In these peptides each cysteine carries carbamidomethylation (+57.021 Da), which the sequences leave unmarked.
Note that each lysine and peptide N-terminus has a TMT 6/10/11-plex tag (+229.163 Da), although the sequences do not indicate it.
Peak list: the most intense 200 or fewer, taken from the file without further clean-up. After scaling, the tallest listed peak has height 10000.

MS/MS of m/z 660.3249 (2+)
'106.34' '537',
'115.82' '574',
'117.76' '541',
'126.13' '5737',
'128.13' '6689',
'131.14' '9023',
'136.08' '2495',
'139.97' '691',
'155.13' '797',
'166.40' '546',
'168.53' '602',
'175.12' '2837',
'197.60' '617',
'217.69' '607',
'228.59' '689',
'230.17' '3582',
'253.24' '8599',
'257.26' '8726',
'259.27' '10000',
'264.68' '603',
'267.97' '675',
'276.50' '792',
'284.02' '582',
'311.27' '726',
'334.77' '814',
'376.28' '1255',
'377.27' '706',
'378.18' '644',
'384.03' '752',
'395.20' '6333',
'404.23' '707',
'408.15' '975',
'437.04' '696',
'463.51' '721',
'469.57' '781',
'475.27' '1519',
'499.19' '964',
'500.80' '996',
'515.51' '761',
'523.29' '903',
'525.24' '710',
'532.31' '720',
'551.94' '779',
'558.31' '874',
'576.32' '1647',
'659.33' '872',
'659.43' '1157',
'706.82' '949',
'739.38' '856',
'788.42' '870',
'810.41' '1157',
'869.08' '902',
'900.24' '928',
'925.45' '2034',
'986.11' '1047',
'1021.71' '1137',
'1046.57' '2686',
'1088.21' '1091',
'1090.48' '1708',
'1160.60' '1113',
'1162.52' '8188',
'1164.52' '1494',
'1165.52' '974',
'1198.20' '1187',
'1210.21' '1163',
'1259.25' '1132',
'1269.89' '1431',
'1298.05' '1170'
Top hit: SSATYADGYR
Certainty: 0.99
Mods: only the fixed ones
Molecular formula: C54[13C]4H87N14[15N]O20
Calculated monoisotopic mass: 1318.6356 Da
Error: -0.3 ppm
Share of listed intensity explained: 36%
Observed mass: 1318.635 Da
Residues whose order the peaks leave open: S1-S2, G8-Y9
Assignments:
126.13: reporter
128.13: reporter
131.14: reporter
136.08: imm(Y)
175.12: y1
230.17: whole tag
378.18: y3-NH3
395.20: y3
404.23: b2
475.27: b3
558.31: b4-H2O
576.32: b4
739.38: b5
810.41: b6
925.45: b7

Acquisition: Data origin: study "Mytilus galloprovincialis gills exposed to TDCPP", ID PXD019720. Taxonomy: Mytilus galloprovincialis. Recorded for this sample: run type: fraction series; material: gills; mixed conditions: control, solvent control (acetone) and TDCPP 10 µg/L at 7 and 28 days; extract: high pH reversed-phase peptide fraction; fraction: fraction 2. Digested with trypsin. Spectra were acquired on LTQ Orbitrap Elite.